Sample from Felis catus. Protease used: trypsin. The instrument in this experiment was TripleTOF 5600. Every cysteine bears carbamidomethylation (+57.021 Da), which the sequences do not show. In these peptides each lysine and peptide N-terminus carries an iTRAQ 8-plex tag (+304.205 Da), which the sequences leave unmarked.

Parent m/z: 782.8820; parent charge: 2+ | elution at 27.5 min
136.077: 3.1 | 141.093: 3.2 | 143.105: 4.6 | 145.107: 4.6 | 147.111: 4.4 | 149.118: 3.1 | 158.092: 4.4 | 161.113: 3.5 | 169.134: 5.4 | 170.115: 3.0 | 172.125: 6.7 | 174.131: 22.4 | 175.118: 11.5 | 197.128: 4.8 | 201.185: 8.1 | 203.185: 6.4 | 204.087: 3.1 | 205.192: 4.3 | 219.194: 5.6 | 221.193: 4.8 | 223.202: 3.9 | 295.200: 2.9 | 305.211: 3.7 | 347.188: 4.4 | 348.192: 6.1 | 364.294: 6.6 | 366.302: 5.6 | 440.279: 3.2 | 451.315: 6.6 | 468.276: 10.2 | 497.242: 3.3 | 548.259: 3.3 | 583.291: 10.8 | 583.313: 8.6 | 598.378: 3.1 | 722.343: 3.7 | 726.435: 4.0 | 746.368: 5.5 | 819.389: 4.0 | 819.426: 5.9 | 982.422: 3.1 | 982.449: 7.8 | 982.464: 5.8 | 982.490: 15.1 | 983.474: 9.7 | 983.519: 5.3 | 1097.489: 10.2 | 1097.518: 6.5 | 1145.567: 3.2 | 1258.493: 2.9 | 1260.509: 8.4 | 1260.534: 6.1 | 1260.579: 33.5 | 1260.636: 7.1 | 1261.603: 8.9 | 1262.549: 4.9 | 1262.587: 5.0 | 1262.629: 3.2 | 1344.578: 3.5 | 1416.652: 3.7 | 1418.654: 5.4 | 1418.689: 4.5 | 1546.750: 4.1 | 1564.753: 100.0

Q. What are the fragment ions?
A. 175.118 = y1, 548.259 = y4, 819.426 = y7, 982.490 = y8, 1097.518 = y9, 468.276 = b1, 583.313 = b2, 746.368 = b3, 1145.567 = b7, 158.092 = y1-NH3, 440.279 = a1, 136.077 = immonium Y, 305.211 = whole tag

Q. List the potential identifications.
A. {"YDYGTLQNMR": 0.99}

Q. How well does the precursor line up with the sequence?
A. m/z (calc) = 782.8902; error = -10.5 ppm.

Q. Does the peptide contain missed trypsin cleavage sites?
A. Zero.

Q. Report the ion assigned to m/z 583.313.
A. The signal at m/z 583.313 is annotated b2: the first 2 residues (YD), charge 1+.